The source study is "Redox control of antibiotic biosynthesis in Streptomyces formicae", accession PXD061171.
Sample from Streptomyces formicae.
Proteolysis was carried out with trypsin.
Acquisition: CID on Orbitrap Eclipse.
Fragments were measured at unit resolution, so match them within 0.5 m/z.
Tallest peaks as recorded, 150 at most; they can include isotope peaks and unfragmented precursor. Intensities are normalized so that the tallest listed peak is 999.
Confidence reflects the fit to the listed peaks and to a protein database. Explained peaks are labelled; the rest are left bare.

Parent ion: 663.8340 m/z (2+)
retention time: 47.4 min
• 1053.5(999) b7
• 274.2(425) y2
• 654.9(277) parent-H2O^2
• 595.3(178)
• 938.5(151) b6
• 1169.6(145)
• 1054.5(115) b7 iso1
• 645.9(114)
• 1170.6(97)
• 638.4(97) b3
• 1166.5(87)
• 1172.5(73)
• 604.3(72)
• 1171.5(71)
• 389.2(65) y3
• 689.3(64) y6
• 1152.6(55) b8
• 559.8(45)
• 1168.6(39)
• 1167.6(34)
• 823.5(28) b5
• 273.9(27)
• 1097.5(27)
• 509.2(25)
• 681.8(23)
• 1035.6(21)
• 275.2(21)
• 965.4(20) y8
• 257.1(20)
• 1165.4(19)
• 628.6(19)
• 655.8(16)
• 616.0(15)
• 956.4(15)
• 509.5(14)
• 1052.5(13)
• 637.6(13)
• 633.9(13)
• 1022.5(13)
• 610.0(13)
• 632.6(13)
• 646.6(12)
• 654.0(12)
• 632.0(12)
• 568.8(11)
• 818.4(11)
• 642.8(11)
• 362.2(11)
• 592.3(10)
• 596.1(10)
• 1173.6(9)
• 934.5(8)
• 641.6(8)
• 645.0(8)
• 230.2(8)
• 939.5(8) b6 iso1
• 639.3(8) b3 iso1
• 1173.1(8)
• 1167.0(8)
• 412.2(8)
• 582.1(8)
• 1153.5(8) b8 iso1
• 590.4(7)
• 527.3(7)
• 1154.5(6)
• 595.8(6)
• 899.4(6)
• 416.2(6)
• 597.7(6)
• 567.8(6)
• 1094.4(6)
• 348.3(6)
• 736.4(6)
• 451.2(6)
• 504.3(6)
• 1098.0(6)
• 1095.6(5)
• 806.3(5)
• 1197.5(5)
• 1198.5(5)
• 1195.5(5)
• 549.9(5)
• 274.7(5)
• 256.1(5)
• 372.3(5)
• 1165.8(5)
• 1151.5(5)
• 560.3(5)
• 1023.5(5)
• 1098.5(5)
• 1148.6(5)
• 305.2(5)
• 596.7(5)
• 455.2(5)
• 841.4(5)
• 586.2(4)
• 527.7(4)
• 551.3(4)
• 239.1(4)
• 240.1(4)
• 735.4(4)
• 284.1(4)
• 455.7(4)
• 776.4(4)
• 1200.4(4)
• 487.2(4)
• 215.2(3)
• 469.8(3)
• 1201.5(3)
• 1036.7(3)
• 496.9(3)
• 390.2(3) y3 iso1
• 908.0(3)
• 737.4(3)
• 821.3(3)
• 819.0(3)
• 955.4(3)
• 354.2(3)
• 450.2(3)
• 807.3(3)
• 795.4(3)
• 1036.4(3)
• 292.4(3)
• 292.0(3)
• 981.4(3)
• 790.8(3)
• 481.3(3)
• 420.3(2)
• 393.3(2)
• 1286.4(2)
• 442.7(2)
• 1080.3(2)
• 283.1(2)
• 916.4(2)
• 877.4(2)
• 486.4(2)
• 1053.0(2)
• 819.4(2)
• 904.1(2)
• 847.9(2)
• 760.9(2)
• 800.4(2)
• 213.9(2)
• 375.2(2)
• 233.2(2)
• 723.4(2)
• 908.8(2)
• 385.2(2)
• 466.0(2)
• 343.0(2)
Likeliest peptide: [+304.2071]-GFEGQDDVR
Estimated probability: 0.99
Modifications: a TMTpro tag on the N-terminus
Molecular formula: C50[13C]7H88N14[15N]2O20
Monoisotopic mass: 1325.6536 Da
Error: -0.1 ppm
Bond coverage: 6 of 8
Protein: UvrABC system protein C (uvrC, A0ABY3WP53)
Position in protein: 441-449
Organism: Streptomyces formicae